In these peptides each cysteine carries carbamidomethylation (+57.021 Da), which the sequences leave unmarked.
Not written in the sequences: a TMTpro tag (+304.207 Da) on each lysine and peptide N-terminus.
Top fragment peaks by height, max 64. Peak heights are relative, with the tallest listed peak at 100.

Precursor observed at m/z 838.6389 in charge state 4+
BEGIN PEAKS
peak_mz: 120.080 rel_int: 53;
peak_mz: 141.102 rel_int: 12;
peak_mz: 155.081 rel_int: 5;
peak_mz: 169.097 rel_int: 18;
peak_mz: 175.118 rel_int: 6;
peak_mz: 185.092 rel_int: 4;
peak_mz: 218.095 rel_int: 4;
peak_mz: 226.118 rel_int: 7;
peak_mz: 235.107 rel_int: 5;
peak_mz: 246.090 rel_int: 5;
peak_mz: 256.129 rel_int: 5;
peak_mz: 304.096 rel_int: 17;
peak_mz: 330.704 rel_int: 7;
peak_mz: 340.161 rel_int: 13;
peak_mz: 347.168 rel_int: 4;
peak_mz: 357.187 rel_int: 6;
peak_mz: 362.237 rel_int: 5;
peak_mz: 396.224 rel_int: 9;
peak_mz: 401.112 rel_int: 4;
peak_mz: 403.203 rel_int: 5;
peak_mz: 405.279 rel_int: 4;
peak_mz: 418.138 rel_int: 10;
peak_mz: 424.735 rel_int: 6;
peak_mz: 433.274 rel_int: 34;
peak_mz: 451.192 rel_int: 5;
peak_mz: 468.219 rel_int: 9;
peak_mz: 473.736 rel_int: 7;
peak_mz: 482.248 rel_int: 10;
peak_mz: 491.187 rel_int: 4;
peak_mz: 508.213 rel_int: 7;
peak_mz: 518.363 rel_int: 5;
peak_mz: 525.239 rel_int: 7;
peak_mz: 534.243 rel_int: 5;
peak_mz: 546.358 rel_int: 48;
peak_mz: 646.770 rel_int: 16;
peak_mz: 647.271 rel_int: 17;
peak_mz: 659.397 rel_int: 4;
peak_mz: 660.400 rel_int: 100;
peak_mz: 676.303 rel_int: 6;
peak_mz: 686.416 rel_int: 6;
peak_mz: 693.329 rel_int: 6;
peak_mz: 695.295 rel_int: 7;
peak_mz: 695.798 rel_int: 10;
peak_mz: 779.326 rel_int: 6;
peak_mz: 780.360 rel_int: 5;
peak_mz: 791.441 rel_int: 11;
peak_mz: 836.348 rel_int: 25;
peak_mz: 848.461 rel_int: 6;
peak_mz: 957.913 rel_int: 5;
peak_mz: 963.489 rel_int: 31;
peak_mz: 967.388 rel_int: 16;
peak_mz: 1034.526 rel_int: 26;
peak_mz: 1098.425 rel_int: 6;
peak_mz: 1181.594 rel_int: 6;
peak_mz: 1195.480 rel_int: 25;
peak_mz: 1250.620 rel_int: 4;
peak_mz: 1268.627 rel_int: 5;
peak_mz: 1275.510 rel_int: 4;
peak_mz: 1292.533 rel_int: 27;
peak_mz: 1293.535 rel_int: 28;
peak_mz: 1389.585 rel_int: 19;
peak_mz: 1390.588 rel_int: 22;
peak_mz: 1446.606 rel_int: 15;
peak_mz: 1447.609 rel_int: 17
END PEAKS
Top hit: GAINMGDAFSPAPAGNQGPPPMMGMNMNNR at M+2
Conf.: favoured, 65%
Competing matches: GAINMGDAFSPAPAGN[+0.9840]QGPPPMMGMNMNNR at M+1, outside chance, 25%; GAINMGDAFSPAPAGNQ[+0.9840]GPPPMMGMNMNNR at M+1, outside chance, 5%
The extra dalton could be deamidation or an isotope peak.
Protein: Paraspeckle component 1 (PSPC1, Q8WXF1)
Identified fragments (first sequence): 120.080 immonium F | 141.102 int(PA-CO) | 155.081 int(GP) | 169.097 int(PA) | 175.118 y(1) | 185.092 int(SP) | 218.095 int(NM-CO) | 226.118 int(PAG) | 235.107 int(FS) | 246.090 int(NM) | 256.129 int(SPA) | 304.096 int(MGD) | 340.161 int(PAGN) | 362.237 b(1) | 403.203 y(3) | 405.279 a(2) | 418.138 int(NMGD) | 433.274 b(2) | 468.219 int(PAGNQ) | 518.363 a(3) | 525.239 int(PAGNQG) | 534.243 y(4) | 546.358 b(3) | 646.770 y(11)(2+) | 647.271 y(11)(2+) isotope | 660.400 b(4) | 695.295 y(12)(2+) | 695.798 y(12)(2+) isotope | 779.326 y(6) | 791.441 b(5) | 836.348 y(7) | 848.461 b(6) | 963.489 b(7) | 967.388 y(8) | 1034.526 b(8) | 1098.425 y(9) | 1181.594 b(9) | 1195.480 y(10) | 1250.620 b(10)-H2O | 1268.627 b(10) | 1275.510 y(11)-NH3 | 1292.533 y(11) | 1293.535 y(11) isotope | 1389.585 y(12) | 1390.588 y(12) isotope | 1446.606 y(13) | 1447.609 y(13) isotope

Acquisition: The analysed material came from Homo sapiens. Sample details: material: cells. Protease used: trypsin. For these spectra the fragmentation method was HCD.